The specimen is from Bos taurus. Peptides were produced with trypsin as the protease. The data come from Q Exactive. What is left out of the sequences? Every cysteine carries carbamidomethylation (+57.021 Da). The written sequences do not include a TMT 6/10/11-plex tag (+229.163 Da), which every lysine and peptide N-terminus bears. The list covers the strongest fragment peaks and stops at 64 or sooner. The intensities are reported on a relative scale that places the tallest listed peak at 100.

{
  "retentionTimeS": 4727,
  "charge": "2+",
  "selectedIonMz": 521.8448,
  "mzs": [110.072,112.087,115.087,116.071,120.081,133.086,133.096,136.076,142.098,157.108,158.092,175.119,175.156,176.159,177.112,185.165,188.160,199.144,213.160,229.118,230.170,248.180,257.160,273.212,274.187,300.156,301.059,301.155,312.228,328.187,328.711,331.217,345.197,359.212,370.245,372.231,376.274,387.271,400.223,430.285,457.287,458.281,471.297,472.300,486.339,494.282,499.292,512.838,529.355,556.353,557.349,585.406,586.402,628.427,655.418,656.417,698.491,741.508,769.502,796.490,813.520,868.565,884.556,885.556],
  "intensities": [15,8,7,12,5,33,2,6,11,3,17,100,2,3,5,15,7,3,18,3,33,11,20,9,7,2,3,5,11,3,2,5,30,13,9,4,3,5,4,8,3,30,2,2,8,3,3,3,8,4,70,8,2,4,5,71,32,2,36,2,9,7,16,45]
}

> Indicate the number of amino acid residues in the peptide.
A total of 7 residues.

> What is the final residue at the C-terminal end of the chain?
R = arginine.

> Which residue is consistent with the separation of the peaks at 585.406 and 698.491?
Gap of 113.085 observed, consistent with residue mass 113.084 for leucine or isoleucine (L/I).

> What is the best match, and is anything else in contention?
{"DLVVLVR": "99%"}

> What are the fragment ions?
R-NH3 immonium (112.09) | y1-H2O (157.11) | y1-NH3 (158.09) | y1 (175.12) | internal LV-CO (185.17) | internal VV (199.14) | internal LV (213.16) | whole tag (230.17) | y2-NH3 (257.16) | y2 (274.19) | internal LVV (312.23) | b1 (345.20) | y3-NH3 (370.25) | y3 (387.27) | a2 (430.29) | b2 (458.28) | y4 (486.34) | prec-H2O++ (512.84) | a3 (529.36) | b3 (557.35) | y5 (585.41) | a4 (628.43) | b4 (656.42) | y6 (698.49) | a5 (741.51) | b5 (769.50) | b6 (868.57)